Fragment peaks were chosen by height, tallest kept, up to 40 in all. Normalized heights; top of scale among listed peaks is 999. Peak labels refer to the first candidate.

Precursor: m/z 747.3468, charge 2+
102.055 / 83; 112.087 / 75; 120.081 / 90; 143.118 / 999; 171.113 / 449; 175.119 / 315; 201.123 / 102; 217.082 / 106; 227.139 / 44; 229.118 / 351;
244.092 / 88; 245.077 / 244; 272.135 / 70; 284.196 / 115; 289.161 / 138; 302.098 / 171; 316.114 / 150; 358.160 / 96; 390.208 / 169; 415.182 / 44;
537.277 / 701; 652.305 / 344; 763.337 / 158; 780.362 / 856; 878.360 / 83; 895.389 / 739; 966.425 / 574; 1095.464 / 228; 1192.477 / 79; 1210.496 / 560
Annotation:
175.119,y1 +R
289.161,y2 +N
390.208,y3 +T
537.277,y4 +F
652.305,y5 +D
780.362,y6 +Q
895.389,y7 +N[+0.9840]
966.425,y8 +A
1095.464,y9 +E
1210.496,y10 +D
171.113,b2 +GL
284.196,b3 +I
272.135,y2-NH3
763.337,y6-NH3
878.360,y7-NH3
1192.477,y10-H2O
143.118,a2
201.123,int. ID-CO
217.082,int. DE-CO
229.118,int. ID
244.092,int. N[+0.9840]Q
245.077,int. DE
316.114,int. DEA
358.160,int. IDE
102.055,immonium E
112.087,immonium R-NH3
120.081,immonium F
Assignment: GLIDEAN[+0.9840]QDFTNR
Reliability: almost certain, 98%
Competing matches: none found
Precursor mass error: -0.2 ppm
Bond coverage: 11 of 12
Protein match: Fibrinogen alpha chain (Fga, E9PV24)
Residues: 73-85

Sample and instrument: Sampled organism(s): Mus musculus. Sample conditions: strain: CD1; material: plasma; extract: heparin-bound fraction; health: normal pancreas. The protease here was trypsin. Note that the instrument was Q Exactive.